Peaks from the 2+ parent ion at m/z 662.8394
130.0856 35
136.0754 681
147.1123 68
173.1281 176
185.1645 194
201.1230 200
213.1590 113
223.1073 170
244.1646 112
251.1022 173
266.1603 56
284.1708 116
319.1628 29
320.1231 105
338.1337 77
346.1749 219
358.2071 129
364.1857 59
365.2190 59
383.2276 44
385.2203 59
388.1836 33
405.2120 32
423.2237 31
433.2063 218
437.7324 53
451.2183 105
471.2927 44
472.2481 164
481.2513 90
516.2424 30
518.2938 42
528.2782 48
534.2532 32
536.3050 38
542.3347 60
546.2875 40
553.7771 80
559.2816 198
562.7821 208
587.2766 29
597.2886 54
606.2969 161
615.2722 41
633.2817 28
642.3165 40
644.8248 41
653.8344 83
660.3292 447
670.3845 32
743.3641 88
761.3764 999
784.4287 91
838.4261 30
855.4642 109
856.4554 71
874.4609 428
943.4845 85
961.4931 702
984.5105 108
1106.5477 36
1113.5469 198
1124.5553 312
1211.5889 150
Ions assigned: y1 +K at 147.1123 | y2 +H at 284.1708 | y3 +T at 385.2203 | y4 +S at 472.2481 | y5 +S at 559.2816 | y6 +T at 660.3292 | y7 +T at 761.3764 | y8 +L at 874.4609 | y8^2+ at 437.7324 | y9 +S at 961.4931 | y9^2+ at 481.2513 | y10 +Y at 1124.5553 | y10^2+ at 562.7821 | y11 +S at 1211.5889 | y11^2+ at 606.2969 | b2 +LS at 201.1230 | b3 +Y at 364.1857 | b4 +S at 451.2183 | y1-NH3 at 130.0856 | y2-H2O at 266.1603 | y6-H2O at 642.3165 | y7-H2O at 743.3641 | y8-H2O at 856.4554 | y9-H2O at 943.4845 | y10-H2O at 1106.5477 | y10-H2O^2+ at 553.7771 | y11-H2O^2+ at 597.2886 | b3-H2O at 346.1749 | b4-H2O at 433.2063 | b5-H2O at 546.2875 | a2 at 173.1281 | a4 at 423.2237 | precursor-H2O^2+ at 653.8344 | int. SY-CO at 223.1073 | int. SY at 251.1022 | int. SYS-H2O at 320.1231 | int. SYS at 338.1337 | immonium Y at 136.0754
Match: LSYSLTTSSTHK (very high, 99%)
Calculated monoisotopic mass: 1323.6670 Da | Precursor error: -2.1 ppm | Matched intensity: 80% | Bond coverage: 11 of 11 | Neutral mass: 1323.664 Da

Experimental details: Source species: Homo sapiens. Method used for fragmentation: HCD.